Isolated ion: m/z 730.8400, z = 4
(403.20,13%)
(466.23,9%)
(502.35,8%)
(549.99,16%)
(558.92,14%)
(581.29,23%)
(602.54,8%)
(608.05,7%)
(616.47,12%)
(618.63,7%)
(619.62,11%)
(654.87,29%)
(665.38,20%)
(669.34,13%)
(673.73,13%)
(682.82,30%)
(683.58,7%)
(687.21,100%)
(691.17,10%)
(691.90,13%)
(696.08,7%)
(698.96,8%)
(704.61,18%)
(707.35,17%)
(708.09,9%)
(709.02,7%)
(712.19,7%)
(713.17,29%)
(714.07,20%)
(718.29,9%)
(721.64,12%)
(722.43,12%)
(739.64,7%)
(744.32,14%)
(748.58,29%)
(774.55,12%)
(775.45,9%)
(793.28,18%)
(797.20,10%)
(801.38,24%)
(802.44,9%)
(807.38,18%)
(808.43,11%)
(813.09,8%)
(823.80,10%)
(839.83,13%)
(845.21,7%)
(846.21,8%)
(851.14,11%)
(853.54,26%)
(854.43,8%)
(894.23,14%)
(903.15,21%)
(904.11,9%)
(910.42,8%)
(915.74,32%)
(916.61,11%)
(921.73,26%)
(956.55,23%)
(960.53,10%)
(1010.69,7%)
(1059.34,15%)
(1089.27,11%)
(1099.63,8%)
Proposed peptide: ASPQYEDDYKNIAPLVSNNGYDYQR
Reliability: 0.99
Molecular formula: C128H186N34O45
Bond coverage: 6 of 24
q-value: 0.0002
Annotated peaks: 466.23 y3, 558.92 y9^2, 581.29 y4, 713.17 b12^2 or y12^2, 744.32 y5, 748.58 b13^2, 801.38 y6, 802.44 y6 13C, 853.54 b15^2 or y15-H2O^2, 903.15 b16^2, 915.74 y7 or y23-H2O^3, 1089.27 b20^2

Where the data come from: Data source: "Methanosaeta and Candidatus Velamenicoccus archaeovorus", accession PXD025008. Sample details: run type: fraction series; organism: Methanosaeta and Candidatus Velamenicoccus archaeovorus (enrichment culture); material: cells; medium: methanogenic medium with limonene as carbon source; extract: 10 000 S pellet (10kS cells); fraction: gel slice 02. Proteins were digested with trypsin. Tandem mass spectra were obtained on LTQ Orbitrap Velos by means of CID fragmentation. Fragment tolerance: 0.5 m/z.